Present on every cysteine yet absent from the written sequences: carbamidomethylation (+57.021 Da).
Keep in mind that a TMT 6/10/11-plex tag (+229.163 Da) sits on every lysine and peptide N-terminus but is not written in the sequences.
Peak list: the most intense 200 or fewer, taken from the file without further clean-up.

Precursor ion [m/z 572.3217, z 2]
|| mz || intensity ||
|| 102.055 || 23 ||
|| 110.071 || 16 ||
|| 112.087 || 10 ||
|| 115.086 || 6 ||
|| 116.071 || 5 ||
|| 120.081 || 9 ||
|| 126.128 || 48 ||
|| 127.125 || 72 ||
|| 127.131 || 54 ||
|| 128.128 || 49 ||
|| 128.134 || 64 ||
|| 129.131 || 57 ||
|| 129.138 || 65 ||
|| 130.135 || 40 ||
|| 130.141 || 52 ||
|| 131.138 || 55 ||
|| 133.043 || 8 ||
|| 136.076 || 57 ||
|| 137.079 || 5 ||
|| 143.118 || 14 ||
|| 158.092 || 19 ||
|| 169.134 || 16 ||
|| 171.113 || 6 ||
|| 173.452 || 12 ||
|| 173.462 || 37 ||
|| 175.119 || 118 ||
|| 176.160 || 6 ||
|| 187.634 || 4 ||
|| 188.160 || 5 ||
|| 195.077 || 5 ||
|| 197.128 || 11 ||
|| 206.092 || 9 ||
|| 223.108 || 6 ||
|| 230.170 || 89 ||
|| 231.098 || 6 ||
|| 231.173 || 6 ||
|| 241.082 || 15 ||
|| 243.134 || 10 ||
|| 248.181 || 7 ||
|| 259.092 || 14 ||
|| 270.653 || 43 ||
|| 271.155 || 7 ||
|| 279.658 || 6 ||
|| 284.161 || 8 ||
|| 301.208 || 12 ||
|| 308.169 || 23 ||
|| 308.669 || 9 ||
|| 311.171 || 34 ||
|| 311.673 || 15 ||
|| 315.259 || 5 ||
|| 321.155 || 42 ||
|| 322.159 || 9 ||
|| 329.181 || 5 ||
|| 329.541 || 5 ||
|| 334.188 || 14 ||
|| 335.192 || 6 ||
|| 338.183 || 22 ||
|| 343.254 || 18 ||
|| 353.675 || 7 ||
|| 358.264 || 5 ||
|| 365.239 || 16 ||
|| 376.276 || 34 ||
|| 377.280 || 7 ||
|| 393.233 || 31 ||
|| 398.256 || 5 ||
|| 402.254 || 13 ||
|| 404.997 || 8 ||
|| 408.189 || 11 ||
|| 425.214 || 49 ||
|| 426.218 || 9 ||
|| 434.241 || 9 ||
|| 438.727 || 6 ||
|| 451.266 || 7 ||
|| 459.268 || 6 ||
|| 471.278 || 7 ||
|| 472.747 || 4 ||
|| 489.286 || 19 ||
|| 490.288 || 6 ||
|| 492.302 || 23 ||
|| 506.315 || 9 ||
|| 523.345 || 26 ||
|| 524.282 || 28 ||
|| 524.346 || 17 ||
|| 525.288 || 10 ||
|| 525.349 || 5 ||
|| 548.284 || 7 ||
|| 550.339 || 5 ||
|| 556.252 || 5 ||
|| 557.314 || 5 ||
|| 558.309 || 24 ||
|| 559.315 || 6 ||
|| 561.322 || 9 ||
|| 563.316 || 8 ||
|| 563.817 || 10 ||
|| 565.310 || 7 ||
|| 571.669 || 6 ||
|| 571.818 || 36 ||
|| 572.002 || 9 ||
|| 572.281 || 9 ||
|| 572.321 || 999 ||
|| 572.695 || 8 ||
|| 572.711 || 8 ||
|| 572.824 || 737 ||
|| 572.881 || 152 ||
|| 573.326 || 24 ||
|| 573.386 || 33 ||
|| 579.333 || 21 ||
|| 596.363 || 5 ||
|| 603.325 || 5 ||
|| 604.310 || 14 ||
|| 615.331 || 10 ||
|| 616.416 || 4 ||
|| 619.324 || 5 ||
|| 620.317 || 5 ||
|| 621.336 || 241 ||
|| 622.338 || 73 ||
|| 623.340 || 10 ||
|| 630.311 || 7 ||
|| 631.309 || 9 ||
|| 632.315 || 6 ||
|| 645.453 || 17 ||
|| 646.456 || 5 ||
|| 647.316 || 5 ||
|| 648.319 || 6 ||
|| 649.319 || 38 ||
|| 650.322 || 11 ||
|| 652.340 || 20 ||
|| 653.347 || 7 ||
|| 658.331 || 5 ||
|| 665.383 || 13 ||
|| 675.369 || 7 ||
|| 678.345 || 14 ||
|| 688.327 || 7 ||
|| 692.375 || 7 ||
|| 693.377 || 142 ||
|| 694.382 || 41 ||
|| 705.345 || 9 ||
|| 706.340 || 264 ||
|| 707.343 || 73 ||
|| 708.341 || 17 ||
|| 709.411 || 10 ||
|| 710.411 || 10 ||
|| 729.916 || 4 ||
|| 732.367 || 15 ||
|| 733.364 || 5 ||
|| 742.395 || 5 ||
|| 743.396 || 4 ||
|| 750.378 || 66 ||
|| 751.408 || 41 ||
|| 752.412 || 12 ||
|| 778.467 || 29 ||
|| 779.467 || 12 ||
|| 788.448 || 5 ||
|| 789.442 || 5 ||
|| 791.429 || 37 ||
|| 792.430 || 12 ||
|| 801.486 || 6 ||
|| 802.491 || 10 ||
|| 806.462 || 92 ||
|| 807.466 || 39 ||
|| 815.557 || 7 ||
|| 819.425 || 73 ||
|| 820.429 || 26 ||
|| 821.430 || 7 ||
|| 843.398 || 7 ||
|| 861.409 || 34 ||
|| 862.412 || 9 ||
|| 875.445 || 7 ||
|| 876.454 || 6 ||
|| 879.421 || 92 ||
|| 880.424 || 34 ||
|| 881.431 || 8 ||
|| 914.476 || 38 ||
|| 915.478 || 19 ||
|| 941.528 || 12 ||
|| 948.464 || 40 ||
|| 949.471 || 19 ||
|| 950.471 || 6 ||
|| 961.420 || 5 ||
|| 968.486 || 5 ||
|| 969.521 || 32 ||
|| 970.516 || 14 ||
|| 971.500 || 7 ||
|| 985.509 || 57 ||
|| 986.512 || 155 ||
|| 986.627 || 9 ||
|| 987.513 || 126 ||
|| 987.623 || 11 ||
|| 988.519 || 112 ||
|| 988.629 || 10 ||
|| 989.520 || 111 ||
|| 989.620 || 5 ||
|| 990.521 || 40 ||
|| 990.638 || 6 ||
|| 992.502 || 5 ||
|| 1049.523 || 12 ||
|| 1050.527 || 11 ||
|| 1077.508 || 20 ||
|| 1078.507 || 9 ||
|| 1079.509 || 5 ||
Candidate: YVSNIYR [0.99]
PTMs: only the fixed ones; Mass error: +0.1 ppm; Explained intensity: 51%; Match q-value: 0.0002; From protein: Calicin (CCIN, Q13939); Neutral mass: 1142.629 Da
Ions assigned: 112.087 is Imm-R-NH3; 126.128 is reporter ion; 127.125 is reporter ion; 127.131 is reporter ion; 128.128 is reporter ion; 128.134 is reporter ion; 129.131 is reporter ion; 129.138 is reporter ion; 130.135 is reporter ion; 130.141 is reporter ion; 131.138 is reporter ion; 136.076 is Imm-Y; 137.079 is Imm-Y 13C; 158.092 is y1-NH3; 175.119 is y1; 230.170 is whole tag; 231.173 is whole tag 13C; 321.155 is y2-NH3; 322.159 is y2-NH3 13C; 338.183 is y2; 365.239 is a1; 393.233 is b1; 434.241 is y3-NH3; 451.266 is y3; 492.302 is b2; 548.284 is y4-NH3; 561.322 is b3-H2O; 563.316 is prec-H2O(2+); 563.817 is prec-H2O(2+) 13C; 565.310 is y4; 572.321 is prec(2+); 572.824 is prec(2+) 13C; 573.326 is prec(2+) 13C2; 579.333 is b3; 652.340 is y5; 653.347 is y5 13C; 665.383 is a4; 675.369 is b4-H2O; 693.377 is b4; 694.382 is b4 13C; 751.408 is y6; 752.412 is y6 13C; 778.467 is a5; 779.467 is a5 13C; 788.448 is b5-H2O; 789.442 is b5-NH3; 806.462 is b5; 807.466 is b5 13C; 941.528 is a6; 969.521 is b6; 970.516 is b6 13C

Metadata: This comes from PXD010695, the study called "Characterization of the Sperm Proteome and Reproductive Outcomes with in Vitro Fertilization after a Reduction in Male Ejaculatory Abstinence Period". Organism of origin: Homo sapiens. The sample: material: sperm from semen; clinical group: normal. Digestion: trypsin. Peptides were fragmented with HCD and the spectra were recorded on Orbitrap Fusion.